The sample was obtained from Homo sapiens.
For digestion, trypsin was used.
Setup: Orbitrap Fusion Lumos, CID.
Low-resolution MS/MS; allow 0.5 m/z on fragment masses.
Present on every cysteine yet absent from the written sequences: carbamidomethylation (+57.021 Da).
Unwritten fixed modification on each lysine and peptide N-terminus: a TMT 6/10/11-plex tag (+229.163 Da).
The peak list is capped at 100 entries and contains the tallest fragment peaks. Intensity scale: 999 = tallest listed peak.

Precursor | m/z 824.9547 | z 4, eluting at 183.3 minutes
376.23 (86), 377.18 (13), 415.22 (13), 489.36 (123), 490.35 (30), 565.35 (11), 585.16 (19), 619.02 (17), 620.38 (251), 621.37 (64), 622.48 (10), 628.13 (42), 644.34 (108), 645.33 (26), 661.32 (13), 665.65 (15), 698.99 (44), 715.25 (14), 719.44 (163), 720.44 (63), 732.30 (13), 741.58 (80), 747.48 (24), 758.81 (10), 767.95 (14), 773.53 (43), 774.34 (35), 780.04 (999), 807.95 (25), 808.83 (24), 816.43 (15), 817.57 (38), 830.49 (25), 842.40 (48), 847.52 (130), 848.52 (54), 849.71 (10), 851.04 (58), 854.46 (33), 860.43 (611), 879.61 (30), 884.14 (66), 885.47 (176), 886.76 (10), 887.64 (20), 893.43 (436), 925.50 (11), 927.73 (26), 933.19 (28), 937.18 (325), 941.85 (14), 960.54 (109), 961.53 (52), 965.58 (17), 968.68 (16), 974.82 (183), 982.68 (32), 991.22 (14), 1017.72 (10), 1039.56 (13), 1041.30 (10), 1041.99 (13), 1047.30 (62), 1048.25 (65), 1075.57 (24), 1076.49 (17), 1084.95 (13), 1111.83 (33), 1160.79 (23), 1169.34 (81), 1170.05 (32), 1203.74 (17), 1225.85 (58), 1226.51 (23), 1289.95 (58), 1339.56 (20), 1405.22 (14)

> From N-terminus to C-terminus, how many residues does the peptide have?
Its length is 25 residues.

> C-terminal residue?
It is lysine (K).

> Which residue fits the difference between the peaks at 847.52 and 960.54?
A difference of 113.02 is observed; it matches leucine or isoleucine (L/I), residue mass 113.08.

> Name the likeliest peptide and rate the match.
EVADEVTRPRPSGEEVLQDIQVMLK (confidence 99%)

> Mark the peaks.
{"376.23": "y1", "377.18": "y1 isotope", "489.36": "y2", "490.35": "y2 isotope", "620.38": "y3", "621.37": "y3 isotope", "644.34": "b4", "645.33": "b4 isotope", "719.44": "y4", "720.44": "y4 isotope", "780.04": "b19^3", "830.49": "y5-NH3", "847.52": "y5", "848.52": "y5 isotope", "854.46": "b6-H2O", "860.43": "b21^3", "885.47": "y21^3", "893.43": "b22^3", "937.18": "b23^3", "960.54": "y6", "961.53": "y6 isotope", "1169.34": "b19^2", "1225.85": "b20^2", "1226.51": "b9"}

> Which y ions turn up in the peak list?
y1, y2, y3, y4, y5, y6 and y21.

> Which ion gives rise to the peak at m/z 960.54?
The peak at m/z 960.54 is the ion y6, which here means the last 6 residues (IQVMLK), charge 1+.

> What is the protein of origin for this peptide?
DNA replication licensing factor MCM5 (MCM5, P33992), residues 105 to 129.